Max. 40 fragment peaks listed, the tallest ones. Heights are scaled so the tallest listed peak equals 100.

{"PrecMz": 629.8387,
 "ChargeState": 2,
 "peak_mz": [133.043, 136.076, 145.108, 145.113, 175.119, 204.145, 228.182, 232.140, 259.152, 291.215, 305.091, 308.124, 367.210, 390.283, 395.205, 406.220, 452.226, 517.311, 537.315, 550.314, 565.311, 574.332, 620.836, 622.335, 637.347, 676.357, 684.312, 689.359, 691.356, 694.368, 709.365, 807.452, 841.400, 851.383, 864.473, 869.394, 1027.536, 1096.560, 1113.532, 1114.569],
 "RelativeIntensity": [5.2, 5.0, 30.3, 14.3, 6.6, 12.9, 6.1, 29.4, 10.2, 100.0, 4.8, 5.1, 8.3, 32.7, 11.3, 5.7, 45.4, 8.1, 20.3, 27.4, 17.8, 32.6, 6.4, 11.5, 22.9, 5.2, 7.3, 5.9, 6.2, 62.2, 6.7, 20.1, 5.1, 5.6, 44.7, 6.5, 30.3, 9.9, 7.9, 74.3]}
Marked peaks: y1 (291.215); y2 (390.283); y3 (550.314); y4 (637.347); y5 (694.368); y6 (807.452); y7 (864.473); y8 (1027.536); b1 (232.140); b2 (395.205); b3 (452.226); b4 (565.311); b5 (622.335); b6 (709.365); b7 (869.394); y5-18 (676.357); b6-18 (691.356); b7-18 (851.383); a1 (204.145); a2 (367.210); a4 (537.315); a7 (841.400); precursor-18^2+ (620.836); int GSC[Carbamidomethyl] (305.091); immonium C(cam) (133.043); immonium Y (136.076); tag ion (145.108)
Candidate: [iTRAQ4plex]-SYGLGSC[Carbamidomethyl]VK[iTRAQ4plex]
P(correct): 0.99
Bonds covered: 8 of 8
Protein: Outer dense fiber protein 1 (Odf1, Q61999)
Termini: one end was not made by the enzyme
Residues whose order the peaks leave open: none

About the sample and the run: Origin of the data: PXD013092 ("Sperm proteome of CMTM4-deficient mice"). Organism(s): Mus musculus. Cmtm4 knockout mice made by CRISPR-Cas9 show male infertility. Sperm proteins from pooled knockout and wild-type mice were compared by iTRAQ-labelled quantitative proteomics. Protease: trypsin. Instrument used: Q Exactive.